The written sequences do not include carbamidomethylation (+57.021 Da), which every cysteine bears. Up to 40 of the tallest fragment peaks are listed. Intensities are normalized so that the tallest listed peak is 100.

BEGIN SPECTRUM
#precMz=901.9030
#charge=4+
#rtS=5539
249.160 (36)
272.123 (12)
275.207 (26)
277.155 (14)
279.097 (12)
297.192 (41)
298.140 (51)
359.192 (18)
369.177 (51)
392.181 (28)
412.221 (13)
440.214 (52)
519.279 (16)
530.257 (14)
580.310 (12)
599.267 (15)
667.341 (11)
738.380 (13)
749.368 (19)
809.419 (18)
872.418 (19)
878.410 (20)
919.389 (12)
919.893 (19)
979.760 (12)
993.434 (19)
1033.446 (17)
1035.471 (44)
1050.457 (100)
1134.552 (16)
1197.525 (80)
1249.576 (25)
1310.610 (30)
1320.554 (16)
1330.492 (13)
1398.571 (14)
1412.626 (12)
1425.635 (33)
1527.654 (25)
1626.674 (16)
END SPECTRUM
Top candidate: ASAPAEAAPAKPDASAAEDDDDLDLFGDETEEDKK
Confidence: 0.90
Modified residues: none | Formula: C150H230N38O65 | Monoisotopic mass: 3603.5860 Da | Intensity explained: 60% | Bond coverage: 10 of 34 | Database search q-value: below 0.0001 | Order taken from the database: A1-K11, P12-L23, T30-E31, E32-D33
Matched peaks: 272.123 (internal AEA), 275.207 (y(2)), 297.192 (internal PAK), 298.140 (internal PAE), 369.177 (internal APAE), 412.221 (internal AKPD), 440.214 (internal PAEAA), 519.279 (y(4)), 580.310 (internal PAKPDA), 599.267 (y(10)++), 749.368 (y(6)), 878.410 (y(7)), 993.434 (y(8)), 1050.457 (y(9)), 1197.525 (y(10)), 1310.610 (y(11)), 1320.554 (y(24)++), 1425.635 (y(12))
Apparently also in the isolation window: IYDYDVYNDLGNPDK (2+), giving 277.155 (b(2)), 359.192 (y(3)), 392.181 (b(3)), 530.257 (y(5)), 1035.471 (y(9)), 1249.576 (y(11)), 1412.626 (y(12)), 1527.654 (y(13))

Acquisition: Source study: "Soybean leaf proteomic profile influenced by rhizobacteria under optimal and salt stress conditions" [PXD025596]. Material from Glycine max was analysed. Recorded for this sample: material: leaf; setting: growth chamber, vermiculite; time: 28 days after planting. Proteins were cut into peptides with trypsin. Instrument for these spectra: Q Exactive HF.